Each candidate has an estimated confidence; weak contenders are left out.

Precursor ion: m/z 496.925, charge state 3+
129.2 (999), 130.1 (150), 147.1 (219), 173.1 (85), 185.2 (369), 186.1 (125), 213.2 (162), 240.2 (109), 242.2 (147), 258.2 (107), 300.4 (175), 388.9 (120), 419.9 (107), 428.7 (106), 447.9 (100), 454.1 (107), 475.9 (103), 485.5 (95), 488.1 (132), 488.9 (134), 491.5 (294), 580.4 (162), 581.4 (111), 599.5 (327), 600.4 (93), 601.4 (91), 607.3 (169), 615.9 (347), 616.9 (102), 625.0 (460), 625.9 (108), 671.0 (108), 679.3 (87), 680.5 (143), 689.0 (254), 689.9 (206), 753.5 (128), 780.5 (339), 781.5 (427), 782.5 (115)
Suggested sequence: EQLNELELLMEK
ID confidence: 0.45
Explained peaks: 129.2 = y1-H2O; 147.1 = y1; 240.2 = b2-H2O; 258.2 = b2; 419.9 = b7-H2O^2; 428.7 = b7^2; 485.5 = b8^2; 607.3 = b10^2 or y10-H2O^2; 680.5 = y11^2

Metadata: The sample was prepared from Homo sapiens. Sample details: material: neuron-derived exosomes from blood plasma; extract: L1CAM immunocapture, S-trap tryptic digest. The proteins had been digested by trypsin. These are HCD spectra acquired on Orbitrap Fusion. Fragment masses are of low resolution, good to about 0.5 m/z.